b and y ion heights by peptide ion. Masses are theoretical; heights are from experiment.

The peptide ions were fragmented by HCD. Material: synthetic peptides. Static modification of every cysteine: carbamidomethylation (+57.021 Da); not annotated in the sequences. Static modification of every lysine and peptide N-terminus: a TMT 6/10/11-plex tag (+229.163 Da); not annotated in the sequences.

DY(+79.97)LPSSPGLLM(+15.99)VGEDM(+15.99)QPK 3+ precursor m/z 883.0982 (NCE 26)
376.2757;150 "y_1"
473.3285;999 "y_2"
574.7946;230 "y_8^2"
601.3871;120 "y_3"
648.3123;170 "y_9^2"
701.3109;440 "b_3"
704.8543;140 "y_10^2"
748.4225;140 "y_4"
838.4335;460 "y_13^2"
863.4494;190 "y_5"
885.3957;230 "b_5"
972.4277;360 "b_6"
992.4920;130 "y_6"
1049.5134;639 "y_7"
1148.5819;170 "y_8"
1239.5859;260 "b_9"
1295.6173;190 "y_9"
1352.6700;120 "b_10"

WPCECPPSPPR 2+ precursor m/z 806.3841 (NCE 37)
175.1190;200 "y_1"
272.1717;40 "y_2"
325.6847;10 "y_6^2"
369.2245;370 "y_3"
416.2495;999 "b_1"
456.2565;40 "y_4"
553.3093;70 "y_5"
598.7630;40 "y_10^2"
650.3621;450 "y_6"
673.3329;40 "b_3"
802.3755;150 "b_4"
810.3927;250 "y_7"
939.4353;90 "y_8"
962.4062;170 "b_5"
1059.4590;20 "b_6"
1099.4659;80 "y_9"
1196.5187;869 "y_10"
1243.5437;40 "b_8"
1437.6493;30 "b_10"

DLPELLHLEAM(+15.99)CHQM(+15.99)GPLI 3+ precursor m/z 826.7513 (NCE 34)
132.1019;20 "y_1"
245.1860;50 "y_2"
342.2387;140 "y_3"
345.1971;270 "b_1"
458.2812;390 "b_2"
524.3054;709 "b_7^2"
546.2956;30 "y_5"
555.3340;30 "b_3"
580.8475;260 "b_8^2"
645.3688;360 "b_9^2"
674.3542;30 "y_6"
680.8873;240 "b_10^2"
684.3766;639 "b_4"
754.4050;120 "b_11^2"
797.4606;849 "b_5"
834.4203;70 "b_12^2"
902.9498;60 "b_13^2"
910.5447;999 "b_6"
966.9791;40 "b_14^2"
1047.6036;50 "b_7"
1160.6876;30 "b_8"
1289.7302;30 "b_9"
1360.7673;30 "b_10"

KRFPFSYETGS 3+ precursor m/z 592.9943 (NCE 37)
106.0499;230 "y_1"
163.0713;230 "y_2"
264.1190;60 "y_3"
372.2682;50 "b_2^2"
445.8025;40 "b_3^2"
567.8630;110 "b_5^2"
611.3790;490 "b_6^2"
692.9107;420 "b_7^2"
757.4320;999 "b_8^2"
807.9559;130 "b_9^2"
836.4666;100 "b_10^2"

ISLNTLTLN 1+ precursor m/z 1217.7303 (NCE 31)
246.1448;20 "y_2"
343.2543;310 "b_1"
430.2863;320 "b_2"
543.3704;330 "b_3"
657.4133;579 "b_4"
758.4610;899 "b_5"
871.5450;889 "b_6"
972.5927;999 "b_7"
1085.6768;400 "b_8"

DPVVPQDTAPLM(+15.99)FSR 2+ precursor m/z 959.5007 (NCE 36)
175.1190;76 "y_1"
262.1510;38 "y_2"
345.1971;999 "b_1"
409.2194;51 "y_3"
442.2499;139 "b_2"
541.3184;734 "b_3"
639.8110;25 "y_11^2"
640.3867;898 "b_4"
766.3916;38 "y_6"
865.4981;25 "b_6"
938.4764;101 "y_8"
980.5250;139 "b_7"
1053.5034;25 "y_9"
1081.5728;38 "b_8"
1152.6099;101 "b_9"
1181.5619;13 "y_10"
1278.6147;202 "y_11"
1362.7467;13 "b_11"
1377.6831;25 "y_12"
1509.7821;809 "b_12"
1573.8043;101 "y_14"

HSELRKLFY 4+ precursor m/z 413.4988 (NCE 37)
182.0812;529 "y_1"
184.1182;729 "b_1^2"
227.6342;140 "b_2^2"
284.8345;70 "b_5^3"
292.1555;180 "b_3^2"
329.1496;150 "y_2"
348.6975;70 "b_4^2"
367.2291;999 "b_1"
403.9204;390 "b_6^3"
426.7481;190 "b_5^2"
441.6151;200 "b_7^3"
454.2611;290 "b_2"
478.3000;100 "y_5^2"
490.6379;70 "b_8^3"
534.8420;679 "y_6^2"
583.3038;719 "b_3"
599.3633;270 "y_7^2"
642.8793;799 "y_8^2"
696.3878;100 "b_4"
799.4915;100 "y_4"
852.4889;70 "b_5"

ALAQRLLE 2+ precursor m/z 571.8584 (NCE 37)
148.0604;110 "y_1"
261.1445;260 "y_2"
301.2073;450 "b_1"
385.2477;999 "b_5^2"
414.2914;549 "b_2"
441.7898;400 "b_6^2"
485.3285;639 "b_3"
498.3318;579 "b_7^2"
530.3297;70 "y_4"
613.3871;300 "b_4"
658.3882;70 "y_5"
729.4254;250 "y_6"
842.5094;390 "y_7"

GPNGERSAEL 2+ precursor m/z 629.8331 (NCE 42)
132.1019;230 "y_1"
287.1917;999 "b_1"
420.7299;709 "b_6^2"
438.2145;150 "y_8^2"
464.2459;240 "b_7^2"
498.2874;480 "b_3"
499.7645;140 "b_8^2"
555.3088;609 "b_4"
564.2858;529 "b_9^2"
575.3148;450 "y_5"
684.3514;939 "b_5"
761.3788;120 "y_7"
875.4218;160 "y_8"
972.4745;649 "y_9"